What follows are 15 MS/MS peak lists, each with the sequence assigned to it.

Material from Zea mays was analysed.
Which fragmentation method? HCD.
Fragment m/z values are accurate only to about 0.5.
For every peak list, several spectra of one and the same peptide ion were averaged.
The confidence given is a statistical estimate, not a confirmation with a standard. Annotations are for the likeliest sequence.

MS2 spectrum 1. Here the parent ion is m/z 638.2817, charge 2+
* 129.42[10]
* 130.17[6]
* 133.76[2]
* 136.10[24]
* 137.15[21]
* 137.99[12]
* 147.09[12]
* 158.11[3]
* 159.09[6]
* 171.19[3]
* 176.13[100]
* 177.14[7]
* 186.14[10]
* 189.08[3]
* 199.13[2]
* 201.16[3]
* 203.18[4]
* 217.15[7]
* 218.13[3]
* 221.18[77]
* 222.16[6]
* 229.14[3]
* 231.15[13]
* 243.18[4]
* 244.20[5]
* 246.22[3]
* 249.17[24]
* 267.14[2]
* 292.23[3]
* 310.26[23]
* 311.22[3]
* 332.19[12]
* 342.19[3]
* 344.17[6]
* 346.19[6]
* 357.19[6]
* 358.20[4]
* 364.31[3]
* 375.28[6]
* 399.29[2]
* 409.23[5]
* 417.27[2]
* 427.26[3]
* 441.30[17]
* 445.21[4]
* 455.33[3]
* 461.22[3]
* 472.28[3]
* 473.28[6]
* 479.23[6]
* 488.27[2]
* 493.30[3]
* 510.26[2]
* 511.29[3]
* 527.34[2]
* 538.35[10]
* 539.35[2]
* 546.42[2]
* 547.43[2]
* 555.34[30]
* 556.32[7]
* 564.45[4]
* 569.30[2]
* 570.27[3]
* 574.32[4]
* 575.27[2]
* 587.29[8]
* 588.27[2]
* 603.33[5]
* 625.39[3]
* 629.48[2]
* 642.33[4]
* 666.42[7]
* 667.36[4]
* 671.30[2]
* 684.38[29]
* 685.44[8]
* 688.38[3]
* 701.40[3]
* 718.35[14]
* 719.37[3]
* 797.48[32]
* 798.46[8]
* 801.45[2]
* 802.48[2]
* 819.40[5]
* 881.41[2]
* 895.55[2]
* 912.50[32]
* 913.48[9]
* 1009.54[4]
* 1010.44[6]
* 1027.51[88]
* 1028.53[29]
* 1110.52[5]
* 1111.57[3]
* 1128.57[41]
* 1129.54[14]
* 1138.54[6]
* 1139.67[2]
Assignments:
147.09: y1
310.26: y2
441.30: y3
555.34: y4
684.38: y5
797.48: y6
912.50: y7
1027.51: y8
1128.57: y9
249.17: b2
364.31: b3
479.23: b4
1129.54: b9
130.17: y1-NH3
292.23: y2-H2O
538.35: y4-NH3
666.42: y5-H2O
1009.54: y8-H2O
1010.44: y8-NH3
1110.52: y9-H2O
231.15: b2-H2O
346.19: b3-H2O
461.22: b4-H2O
574.32: b5-H2O
221.18: a2
136.10: Imm-Y
539.35: y4-NH3 13C
556.32: y4 13C
685.44: y5 13C
798.46: y6 13C
913.48: y7 13C
1028.53: y8 13C
Sequence: FTDDLENMYK 0.99
Matched intensity: 59%
Backbone bonds with an ion: 9 of 9

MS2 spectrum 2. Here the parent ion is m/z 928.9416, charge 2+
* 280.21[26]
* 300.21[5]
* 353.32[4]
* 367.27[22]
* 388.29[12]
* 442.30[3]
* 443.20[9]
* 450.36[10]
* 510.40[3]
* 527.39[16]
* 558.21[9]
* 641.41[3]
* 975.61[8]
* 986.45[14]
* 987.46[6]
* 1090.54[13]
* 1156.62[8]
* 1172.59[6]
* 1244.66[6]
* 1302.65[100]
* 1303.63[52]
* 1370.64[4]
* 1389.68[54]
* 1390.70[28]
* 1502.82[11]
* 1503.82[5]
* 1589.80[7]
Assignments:
388.29: y4
975.61: y9
1090.54: y10
1302.65: y12
1389.68: y13
1502.82: y14
1589.80: y15
300.21: y3-NH3
450.36: b5-H2O
527.39: a6
1303.63: y12 13C
1390.70: y13 13C
1503.82: y14 13C
Sequence: GLPSLSPDDDDEVEAVAK 0.90
Matched intensity: 72%
Backbone bonds with an ion: 7 of 17

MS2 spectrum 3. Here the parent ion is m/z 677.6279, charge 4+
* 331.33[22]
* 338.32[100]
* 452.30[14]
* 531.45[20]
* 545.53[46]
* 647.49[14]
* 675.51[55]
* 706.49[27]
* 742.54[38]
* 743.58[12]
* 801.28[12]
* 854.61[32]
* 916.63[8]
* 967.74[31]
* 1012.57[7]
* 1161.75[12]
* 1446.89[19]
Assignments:
331.33: y3
531.45: y5
854.61: y8
967.74: y9
1161.75: y11
1446.89: y14
338.32: b6++
545.53: b10++
801.28: y16-H2O++
675.51: y13++ or b6
Sequence: INRGPHVAMLATPGMGHLIPLAELAK 0.90
Matched intensity: 74%
Backbone bonds with an ion: 8 of 25

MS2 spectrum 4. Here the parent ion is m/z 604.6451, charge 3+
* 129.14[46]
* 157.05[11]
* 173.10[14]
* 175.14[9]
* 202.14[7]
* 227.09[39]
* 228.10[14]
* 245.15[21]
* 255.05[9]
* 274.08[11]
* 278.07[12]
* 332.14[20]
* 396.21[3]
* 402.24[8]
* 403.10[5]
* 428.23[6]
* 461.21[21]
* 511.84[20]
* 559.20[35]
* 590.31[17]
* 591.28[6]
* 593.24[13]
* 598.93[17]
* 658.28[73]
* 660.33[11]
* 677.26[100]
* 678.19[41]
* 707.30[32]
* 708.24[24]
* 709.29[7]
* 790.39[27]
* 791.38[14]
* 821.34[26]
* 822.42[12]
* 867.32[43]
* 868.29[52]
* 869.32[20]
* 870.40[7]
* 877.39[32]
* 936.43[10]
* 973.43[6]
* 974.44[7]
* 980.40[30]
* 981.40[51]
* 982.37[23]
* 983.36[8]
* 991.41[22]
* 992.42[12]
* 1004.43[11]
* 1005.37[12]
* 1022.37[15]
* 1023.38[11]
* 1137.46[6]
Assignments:
332.14: y3
461.21: y4
590.31: y5
677.26: y6
790.39: y7
396.21: y7++
877.39: y8
991.41: y9
559.20: b5
658.28: b6
821.34: b7
1022.37: b9
511.84: b9++
660.33: y6-NH3
973.43: y9-H2O
974.44: y9-NH3
1137.46: y10-NH3
1004.43: b9-H2O
1005.37: b9-NH3
598.93: parent-H2O+++
591.28: y5 13C
678.19: y6 13C
791.38: y7 13C
822.42: b7 13C
992.42: y9 13C
1023.38: b9 13C
Sequence: KGMLEVYNSLSEEGKK 0.99
Matched intensity: 52%
Backbone bonds with an ion: 9 of 15

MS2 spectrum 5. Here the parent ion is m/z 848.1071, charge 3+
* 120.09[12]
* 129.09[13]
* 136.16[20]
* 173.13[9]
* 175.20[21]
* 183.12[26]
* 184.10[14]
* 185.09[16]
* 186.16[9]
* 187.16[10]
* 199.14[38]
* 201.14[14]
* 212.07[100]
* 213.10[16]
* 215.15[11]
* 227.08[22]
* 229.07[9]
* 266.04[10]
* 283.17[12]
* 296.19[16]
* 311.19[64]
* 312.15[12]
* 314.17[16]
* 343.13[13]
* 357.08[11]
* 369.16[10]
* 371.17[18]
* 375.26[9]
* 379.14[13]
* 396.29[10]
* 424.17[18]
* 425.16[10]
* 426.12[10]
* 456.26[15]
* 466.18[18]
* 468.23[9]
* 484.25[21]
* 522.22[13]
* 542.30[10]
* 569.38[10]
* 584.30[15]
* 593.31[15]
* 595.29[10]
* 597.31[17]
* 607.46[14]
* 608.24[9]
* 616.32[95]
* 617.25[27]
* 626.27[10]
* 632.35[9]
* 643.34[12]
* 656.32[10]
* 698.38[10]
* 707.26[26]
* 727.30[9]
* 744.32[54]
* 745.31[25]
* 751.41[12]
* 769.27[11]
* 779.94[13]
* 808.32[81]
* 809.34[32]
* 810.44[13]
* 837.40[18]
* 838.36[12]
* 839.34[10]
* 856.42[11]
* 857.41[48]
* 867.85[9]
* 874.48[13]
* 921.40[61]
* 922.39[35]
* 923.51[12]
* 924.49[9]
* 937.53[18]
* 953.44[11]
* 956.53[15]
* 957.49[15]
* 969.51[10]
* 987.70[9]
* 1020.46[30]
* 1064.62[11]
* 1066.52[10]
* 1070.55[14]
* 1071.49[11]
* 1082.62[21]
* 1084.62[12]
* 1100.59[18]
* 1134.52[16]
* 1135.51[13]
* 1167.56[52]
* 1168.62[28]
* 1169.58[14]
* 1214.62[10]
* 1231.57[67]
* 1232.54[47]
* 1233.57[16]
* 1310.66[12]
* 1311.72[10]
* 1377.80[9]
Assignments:
175.20: y1
375.26: y3
522.22: y4
593.31: y5
707.26: y6
808.32: y7
921.40: y8
1020.46: y9
1135.51: y10
1232.54: y11
837.40: y15++
227.08: b2
314.17: b3
484.25: b5
597.31: b6
1100.59: b11
1310.66: b13
867.85: b17++
1084.62: b21++
296.19: b3-H2O
751.41: b8-H2O
953.44: b10-H2O
199.14: a2
456.26: a5
569.38: a6
809.34: y7 13C
922.39: y8 13C
1233.57: y11 13C
1311.72: b13 13C
Sequence: IISLGIGDTTEPIPN[Deamidated]VITNAM[Oxidation]AER 0.99
Matched intensity: 33%
Backbone bonds with an ion: 16 of 23

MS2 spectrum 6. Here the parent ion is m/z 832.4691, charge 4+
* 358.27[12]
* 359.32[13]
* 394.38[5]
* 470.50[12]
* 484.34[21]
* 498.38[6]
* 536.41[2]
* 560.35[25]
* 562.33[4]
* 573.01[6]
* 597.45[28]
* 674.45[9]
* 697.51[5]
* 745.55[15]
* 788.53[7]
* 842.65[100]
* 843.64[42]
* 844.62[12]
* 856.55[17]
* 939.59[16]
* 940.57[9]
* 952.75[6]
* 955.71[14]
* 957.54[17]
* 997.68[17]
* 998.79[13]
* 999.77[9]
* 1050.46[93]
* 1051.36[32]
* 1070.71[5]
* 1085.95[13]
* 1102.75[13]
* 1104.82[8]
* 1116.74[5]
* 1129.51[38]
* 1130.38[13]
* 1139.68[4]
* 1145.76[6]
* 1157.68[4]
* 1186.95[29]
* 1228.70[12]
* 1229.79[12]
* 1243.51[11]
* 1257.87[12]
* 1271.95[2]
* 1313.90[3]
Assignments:
359.32: y3
745.55: y7
842.65: y8
955.71: y9
1102.75: y10
1050.46: y19++
1085.95: y20++
1129.51: y21++
1271.95: y24++
560.35: b5
856.55: b8
957.54: b9
1070.71: b10
1157.68: b11
1228.70: b12
1186.95: b22++
1243.51: b23++
939.59: b9-H2O
1139.68: b11-H2O
843.64: y8 13C
940.57: b9-H2O 13C
Sequence: KSESQPQATLSAPPRPPELPLFLPGMVVLVK 0.90
Matched intensity: 65%
Backbone bonds with an ion: 12 of 30

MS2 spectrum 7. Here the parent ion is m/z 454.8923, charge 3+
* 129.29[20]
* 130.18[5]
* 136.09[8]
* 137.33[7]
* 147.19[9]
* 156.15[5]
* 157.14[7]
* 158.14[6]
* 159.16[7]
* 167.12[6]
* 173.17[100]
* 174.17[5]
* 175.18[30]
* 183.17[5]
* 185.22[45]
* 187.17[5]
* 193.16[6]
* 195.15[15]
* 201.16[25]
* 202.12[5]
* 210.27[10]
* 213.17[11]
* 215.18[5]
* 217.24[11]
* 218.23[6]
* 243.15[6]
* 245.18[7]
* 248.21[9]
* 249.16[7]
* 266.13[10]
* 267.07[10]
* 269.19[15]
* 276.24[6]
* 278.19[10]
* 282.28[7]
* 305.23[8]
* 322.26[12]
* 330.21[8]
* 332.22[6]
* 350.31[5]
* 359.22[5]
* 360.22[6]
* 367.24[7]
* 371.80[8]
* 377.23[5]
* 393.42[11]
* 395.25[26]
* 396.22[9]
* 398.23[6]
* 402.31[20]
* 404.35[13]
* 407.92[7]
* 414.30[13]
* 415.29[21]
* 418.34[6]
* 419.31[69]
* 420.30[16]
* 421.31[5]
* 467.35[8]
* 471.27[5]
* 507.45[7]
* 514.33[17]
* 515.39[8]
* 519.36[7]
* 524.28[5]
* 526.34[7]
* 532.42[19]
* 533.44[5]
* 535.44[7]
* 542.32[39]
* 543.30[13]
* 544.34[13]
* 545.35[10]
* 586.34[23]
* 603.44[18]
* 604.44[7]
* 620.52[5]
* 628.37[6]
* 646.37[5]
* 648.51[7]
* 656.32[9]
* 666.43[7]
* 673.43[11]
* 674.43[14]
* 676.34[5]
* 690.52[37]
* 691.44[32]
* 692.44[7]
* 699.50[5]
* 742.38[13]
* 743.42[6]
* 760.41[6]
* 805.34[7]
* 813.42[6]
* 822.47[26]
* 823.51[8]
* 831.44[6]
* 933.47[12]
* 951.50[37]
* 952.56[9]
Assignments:
175.18: y1
322.26: y2
419.31: y3
210.27: y3++
532.42: y4
603.44: y5
690.52: y6
195.15: b2
266.13: b3
395.25: b4
542.32: b5
760.41: b7
831.44: b8
157.14: y1-H2O
305.23: y2-NH3
248.21: b3-H2O
377.23: b4-H2O
524.28: b5-H2O
742.38: b7-H2O
813.42: b8-H2O
167.12: a2
402.31: y3-NH3 or y7-H2O++
514.33: a5 or y4-H2O
673.43: b6 or y6-NH3
396.22: b4 13C
420.30: y3 13C
533.44: y4 13C
543.30: b5 13C
604.44: y5 13C
743.42: b7-H2O 13C
Sequence: HGAEFMSALPFR 0.99
Matched intensity: 37%
Backbone bonds with an ion: 10 of 11

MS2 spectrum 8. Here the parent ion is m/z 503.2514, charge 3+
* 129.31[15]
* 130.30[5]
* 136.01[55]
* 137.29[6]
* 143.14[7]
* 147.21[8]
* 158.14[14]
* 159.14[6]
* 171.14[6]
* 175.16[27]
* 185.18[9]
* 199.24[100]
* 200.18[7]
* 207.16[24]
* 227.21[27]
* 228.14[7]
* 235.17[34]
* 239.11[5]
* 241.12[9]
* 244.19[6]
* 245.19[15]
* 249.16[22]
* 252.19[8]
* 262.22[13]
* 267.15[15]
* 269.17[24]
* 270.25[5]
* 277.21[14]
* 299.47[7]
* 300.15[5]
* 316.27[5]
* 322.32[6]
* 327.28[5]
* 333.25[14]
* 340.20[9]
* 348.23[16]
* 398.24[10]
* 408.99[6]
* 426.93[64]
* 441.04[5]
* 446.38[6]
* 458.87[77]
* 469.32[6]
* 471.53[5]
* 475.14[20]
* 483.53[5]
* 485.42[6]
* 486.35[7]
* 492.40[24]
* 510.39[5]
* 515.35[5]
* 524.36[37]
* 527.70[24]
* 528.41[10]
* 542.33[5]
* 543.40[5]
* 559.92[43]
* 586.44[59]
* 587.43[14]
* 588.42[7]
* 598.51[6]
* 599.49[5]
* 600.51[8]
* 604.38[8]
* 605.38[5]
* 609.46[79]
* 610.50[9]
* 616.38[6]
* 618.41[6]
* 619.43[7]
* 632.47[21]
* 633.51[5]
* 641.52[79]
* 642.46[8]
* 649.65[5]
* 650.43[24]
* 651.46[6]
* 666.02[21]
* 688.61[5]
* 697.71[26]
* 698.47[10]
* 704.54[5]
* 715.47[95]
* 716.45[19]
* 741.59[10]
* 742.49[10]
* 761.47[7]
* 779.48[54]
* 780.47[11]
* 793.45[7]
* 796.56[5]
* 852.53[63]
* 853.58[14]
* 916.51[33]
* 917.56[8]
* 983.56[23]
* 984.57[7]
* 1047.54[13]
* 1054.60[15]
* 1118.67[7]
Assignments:
175.16: y1
262.22: y2
333.25: y3
446.38: y4
252.19: y5++
650.43: y6
779.48: y7
916.51: y8
458.87: y8++
1047.54: y9
524.36: y9++
1118.67: y10
559.92: y10++
641.52: y11++
227.21: b2
158.14: y1-NH3
244.19: y2-H2O
245.19: y2-NH3
316.27: y3-NH3
485.42: y5-H2O
486.35: y5-NH3
761.47: y7-H2O
199.24: a2
632.47: y11-H2O++ or y6-H2O
136.01: Imm-Y
651.46: y6 13C
780.47: y7 13C
917.56: y8 13C
Sequence: ILYAMHEM[Oxidation]GLASR 0.99
Matched intensity: 41%
Backbone bonds with an ion: 11 of 12

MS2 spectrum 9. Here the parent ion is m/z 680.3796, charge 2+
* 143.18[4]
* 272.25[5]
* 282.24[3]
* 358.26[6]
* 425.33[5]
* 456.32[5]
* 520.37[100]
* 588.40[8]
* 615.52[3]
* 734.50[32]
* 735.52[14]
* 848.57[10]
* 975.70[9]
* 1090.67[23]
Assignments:
520.37: y4
734.50: y6
975.70: y8
1090.67: y9
735.52: y6 13C
Sequence: GVLDQIVDPYLK 0.90
Matched intensity: 79%
Backbone bonds with an ion: 4 of 11

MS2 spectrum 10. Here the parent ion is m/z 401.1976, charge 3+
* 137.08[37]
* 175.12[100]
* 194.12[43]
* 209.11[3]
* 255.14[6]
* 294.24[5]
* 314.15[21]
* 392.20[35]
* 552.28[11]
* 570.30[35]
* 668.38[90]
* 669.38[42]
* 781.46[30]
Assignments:
175.12: y1
668.38: y5
781.46: y6
294.24: y2-H2O
392.20: y3-NH3
552.28: y4-NH3
669.38: y5 13C
Sequence: GYAEIVC[Carbamidomethyl]PHR 0.90
Matched intensity: 68%
Backbone bonds with an ion: 3 of 9

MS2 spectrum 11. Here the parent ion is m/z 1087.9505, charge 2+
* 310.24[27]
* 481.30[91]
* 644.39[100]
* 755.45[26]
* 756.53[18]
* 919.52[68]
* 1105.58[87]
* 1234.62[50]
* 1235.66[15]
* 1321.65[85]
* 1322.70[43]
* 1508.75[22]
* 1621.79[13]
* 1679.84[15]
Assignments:
310.24: y2
481.30: y4
644.39: y5
919.52: y7
1105.58: y9
1234.62: y10
1321.65: y11
1621.79: y14
755.45: y6-NH3
1235.66: y10 13C
1322.70: y11 13C
Sequence: FDFSGNGESEGEFQYGNYK 0.90
Matched intensity: 92%
Backbone bonds with an ion: 8 of 18

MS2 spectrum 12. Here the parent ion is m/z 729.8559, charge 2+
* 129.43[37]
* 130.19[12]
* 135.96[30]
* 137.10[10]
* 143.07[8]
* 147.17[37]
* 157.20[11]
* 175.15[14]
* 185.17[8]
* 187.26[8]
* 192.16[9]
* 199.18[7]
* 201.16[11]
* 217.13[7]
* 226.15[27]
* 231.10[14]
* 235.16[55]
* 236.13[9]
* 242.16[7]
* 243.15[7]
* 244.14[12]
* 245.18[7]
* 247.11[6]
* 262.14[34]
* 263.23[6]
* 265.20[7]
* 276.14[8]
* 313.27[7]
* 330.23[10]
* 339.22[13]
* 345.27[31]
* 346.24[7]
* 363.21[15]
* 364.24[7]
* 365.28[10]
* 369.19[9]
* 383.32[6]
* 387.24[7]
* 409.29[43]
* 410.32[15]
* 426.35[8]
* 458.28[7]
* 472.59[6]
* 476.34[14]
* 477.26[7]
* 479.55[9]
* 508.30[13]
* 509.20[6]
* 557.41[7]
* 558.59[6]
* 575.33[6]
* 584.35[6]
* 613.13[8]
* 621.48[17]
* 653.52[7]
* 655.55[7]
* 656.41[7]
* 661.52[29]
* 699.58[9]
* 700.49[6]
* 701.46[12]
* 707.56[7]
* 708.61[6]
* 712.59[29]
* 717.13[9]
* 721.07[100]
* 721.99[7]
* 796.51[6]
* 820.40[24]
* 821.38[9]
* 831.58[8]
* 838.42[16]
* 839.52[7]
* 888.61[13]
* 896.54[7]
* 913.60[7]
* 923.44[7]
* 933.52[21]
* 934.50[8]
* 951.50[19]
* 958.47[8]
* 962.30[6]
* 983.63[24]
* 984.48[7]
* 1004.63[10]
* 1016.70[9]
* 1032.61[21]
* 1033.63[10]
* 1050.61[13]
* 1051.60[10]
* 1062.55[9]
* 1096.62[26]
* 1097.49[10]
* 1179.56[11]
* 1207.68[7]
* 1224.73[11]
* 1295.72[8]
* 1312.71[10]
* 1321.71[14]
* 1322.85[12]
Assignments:
147.17: y1
262.14: y2
409.29: y3
508.30: y4
621.48: y5
896.54: y7
983.63: y8
1096.62: y9
1224.73: y10
613.13: y10++
1321.71: y11
661.52: y11++
235.16: b2
363.21: b3
476.34: b4
838.42: b7
951.50: b8
1050.61: b9
1312.71: b11
1207.68: y10-NH3
217.13: b2-H2O
345.27: b3-H2O
458.28: b4-H2O
820.40: b7-H2O
933.52: b8-H2O
1032.61: b9-H2O
1179.56: b10-H2O
1295.72: b11-NH3
721.07: parent-H2O++
410.32: y3 13C
839.52: b7 13C
984.48: y8 13C
1033.63: b9-H2O 13C
1051.60: b9 13C
1097.49: y9 13C
1322.85: y11 13C
Sequence: HPQISC[Carbamidomethyl]DLVFDK 0.99
Matched intensity: 53%
Backbone bonds with an ion: 10 of 11

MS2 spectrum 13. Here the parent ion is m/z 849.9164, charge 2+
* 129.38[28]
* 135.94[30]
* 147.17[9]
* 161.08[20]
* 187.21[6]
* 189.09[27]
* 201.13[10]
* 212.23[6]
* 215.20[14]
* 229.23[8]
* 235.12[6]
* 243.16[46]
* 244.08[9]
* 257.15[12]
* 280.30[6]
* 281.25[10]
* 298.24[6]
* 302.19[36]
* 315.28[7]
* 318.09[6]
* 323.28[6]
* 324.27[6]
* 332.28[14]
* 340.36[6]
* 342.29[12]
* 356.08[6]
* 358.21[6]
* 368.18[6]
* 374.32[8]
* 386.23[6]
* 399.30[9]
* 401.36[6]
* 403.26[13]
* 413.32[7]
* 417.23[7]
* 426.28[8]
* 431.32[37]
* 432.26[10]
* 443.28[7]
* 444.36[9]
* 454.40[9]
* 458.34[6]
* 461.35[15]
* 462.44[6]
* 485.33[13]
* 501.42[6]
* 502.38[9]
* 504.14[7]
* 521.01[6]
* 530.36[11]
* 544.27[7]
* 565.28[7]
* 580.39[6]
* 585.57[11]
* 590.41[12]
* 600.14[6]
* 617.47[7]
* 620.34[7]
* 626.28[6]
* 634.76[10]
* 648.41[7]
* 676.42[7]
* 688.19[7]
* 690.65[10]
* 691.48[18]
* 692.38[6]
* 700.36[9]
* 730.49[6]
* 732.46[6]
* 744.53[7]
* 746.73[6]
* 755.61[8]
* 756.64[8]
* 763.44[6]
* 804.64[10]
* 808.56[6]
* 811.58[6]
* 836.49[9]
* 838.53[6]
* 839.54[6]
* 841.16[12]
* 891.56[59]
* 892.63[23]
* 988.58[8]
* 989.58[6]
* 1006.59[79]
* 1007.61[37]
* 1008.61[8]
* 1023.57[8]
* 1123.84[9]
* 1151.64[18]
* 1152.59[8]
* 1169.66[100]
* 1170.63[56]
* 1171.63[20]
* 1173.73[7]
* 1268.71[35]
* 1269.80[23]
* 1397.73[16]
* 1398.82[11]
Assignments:
147.17: y1
332.28: y3
461.35: y4
590.41: y5
691.48: y6
804.64: y7
891.56: y8
1006.59: y9
1169.66: y10
585.57: y10++
1268.71: y11
1397.73: y12
189.09: b2
302.19: b3
431.32: b4
530.36: b5
808.56: b7
315.28: y3-NH3
443.28: y4-H2O
444.36: y4-NH3
988.58: y9-H2O
1151.64: y10-H2O
413.32: b4-H2O
676.42: b6-NH3
161.08: a2
403.26: a4
502.38: a5
841.16: parent-H2O++
432.26: b4 13C
462.44: y4 13C
692.38: y6 13C
892.63: y8 13C
1007.61: y9 13C
1170.63: y10 13C
1269.80: y11 13C
1398.82: y12 13C
Sequence: GMLEVYN[Deamidated]SLTEEGKK 0.99
Matched intensity: 58%
Backbone bonds with an ion: 12 of 14

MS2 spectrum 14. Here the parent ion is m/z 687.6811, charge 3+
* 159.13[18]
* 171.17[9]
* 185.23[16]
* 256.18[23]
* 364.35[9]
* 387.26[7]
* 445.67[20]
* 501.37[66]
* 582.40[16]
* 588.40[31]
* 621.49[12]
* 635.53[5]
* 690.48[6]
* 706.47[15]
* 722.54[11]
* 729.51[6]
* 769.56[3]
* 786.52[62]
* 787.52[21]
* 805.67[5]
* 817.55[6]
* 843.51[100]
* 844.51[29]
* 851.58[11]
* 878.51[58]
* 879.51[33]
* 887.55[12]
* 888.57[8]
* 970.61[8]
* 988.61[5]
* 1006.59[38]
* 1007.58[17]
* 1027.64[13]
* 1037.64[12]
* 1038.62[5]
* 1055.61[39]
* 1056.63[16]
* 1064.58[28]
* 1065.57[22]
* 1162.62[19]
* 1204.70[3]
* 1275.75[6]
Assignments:
501.37: y4
588.40: y5
786.52: y7
843.51: y8
1006.59: y9
364.35: b3
621.49: b6
722.54: b7
851.58: b8
1055.61: b10
1275.75: b12
387.26: y3-NH3
769.56: y7-NH3
988.61: y9-H2O
1037.64: b10-H2O
1027.64: a10
787.52: y7 13C
844.51: y8 13C
1007.58: y9 13C
1038.62: b10-H2O 13C
1056.63: b10 13C
Sequence: HLLTVGTEGFYGPTSPQEK 0.99
Matched intensity: 60%
Backbone bonds with an ion: 9 of 18

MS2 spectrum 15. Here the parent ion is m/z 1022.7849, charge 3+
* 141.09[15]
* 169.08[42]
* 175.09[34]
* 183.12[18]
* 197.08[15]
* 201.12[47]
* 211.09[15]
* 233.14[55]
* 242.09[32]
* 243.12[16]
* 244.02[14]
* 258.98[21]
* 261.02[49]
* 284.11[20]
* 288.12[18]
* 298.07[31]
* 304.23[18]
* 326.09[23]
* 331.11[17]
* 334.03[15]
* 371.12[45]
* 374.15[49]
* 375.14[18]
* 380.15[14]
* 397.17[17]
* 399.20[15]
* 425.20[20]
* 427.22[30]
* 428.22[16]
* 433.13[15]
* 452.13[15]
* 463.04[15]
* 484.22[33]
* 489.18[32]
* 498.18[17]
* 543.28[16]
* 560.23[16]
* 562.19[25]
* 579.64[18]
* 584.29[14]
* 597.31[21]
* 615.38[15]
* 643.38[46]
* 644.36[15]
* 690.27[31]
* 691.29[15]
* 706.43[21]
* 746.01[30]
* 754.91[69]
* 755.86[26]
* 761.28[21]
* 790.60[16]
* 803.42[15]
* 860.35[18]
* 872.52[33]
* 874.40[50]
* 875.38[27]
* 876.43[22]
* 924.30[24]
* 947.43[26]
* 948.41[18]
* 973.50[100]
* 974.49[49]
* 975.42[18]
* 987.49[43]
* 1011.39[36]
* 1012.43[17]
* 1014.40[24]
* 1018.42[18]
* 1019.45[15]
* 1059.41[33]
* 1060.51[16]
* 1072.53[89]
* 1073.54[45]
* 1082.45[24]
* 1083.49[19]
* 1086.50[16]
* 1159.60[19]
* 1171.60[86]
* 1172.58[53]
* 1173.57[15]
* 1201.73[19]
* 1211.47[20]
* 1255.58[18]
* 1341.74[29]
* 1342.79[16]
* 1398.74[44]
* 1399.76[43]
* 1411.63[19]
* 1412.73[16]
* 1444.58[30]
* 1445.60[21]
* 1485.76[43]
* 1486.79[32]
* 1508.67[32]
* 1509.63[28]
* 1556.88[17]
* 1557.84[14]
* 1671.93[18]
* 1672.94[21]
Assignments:
175.09: y1
304.23: y2
433.13: y3
562.19: y4
690.27: y5
924.30: y7
1011.39: y8
1082.45: y9
1211.47: y10
1411.63: y12
706.43: y12++
1508.67: y13
754.91: y13++
790.60: y14++
242.09: b2
371.12: b3
484.22: b4
597.31: b5
1059.41: b9
691.29: y5 13C
1012.43: y8 13C
1060.51: b9 13C
1083.49: y9 13C
1412.73: y12 13C
1509.63: y13 13C
Sequence: IQELIDSMEVAEEAPAEEASSM[Oxidation]QEEER 0.99
Matched intensity: 24%
Backbone bonds with an ion: 17 of 26